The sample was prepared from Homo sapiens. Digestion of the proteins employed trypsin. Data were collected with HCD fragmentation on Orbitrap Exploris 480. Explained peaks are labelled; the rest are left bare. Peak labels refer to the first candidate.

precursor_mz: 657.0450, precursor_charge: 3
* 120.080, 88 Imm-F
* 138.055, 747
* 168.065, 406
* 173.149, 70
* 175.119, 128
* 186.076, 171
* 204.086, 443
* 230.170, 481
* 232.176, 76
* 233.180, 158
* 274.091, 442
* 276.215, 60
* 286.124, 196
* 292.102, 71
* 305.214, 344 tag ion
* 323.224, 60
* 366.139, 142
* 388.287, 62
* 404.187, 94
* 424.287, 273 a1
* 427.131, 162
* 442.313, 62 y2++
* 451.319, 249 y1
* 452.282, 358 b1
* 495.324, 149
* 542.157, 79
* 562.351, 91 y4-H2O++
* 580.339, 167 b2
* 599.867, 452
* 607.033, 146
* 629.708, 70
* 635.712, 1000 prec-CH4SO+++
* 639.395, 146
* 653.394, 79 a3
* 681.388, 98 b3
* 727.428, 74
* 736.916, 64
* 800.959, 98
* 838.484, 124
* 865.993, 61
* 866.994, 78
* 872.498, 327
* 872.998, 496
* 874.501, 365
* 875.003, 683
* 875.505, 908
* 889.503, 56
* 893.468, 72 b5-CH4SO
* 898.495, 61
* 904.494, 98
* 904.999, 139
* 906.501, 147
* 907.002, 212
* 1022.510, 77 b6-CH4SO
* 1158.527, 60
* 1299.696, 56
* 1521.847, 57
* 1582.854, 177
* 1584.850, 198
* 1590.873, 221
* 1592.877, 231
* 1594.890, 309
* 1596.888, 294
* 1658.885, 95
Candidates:
1. (tmtpro)-FQTM(ox)EEK(tmtpro)K(tmtpro) - strong, 90%
Modifications: a TMTpro tag on the N-terminus, oxidation on M4, a TMTpro tag on K7 and a TMTpro tag on K8 | Precursor mass error: -2.0 ppm | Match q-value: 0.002 | Protein's organism: Homo sapiens | Residues whose order the peaks leave open: M4-E6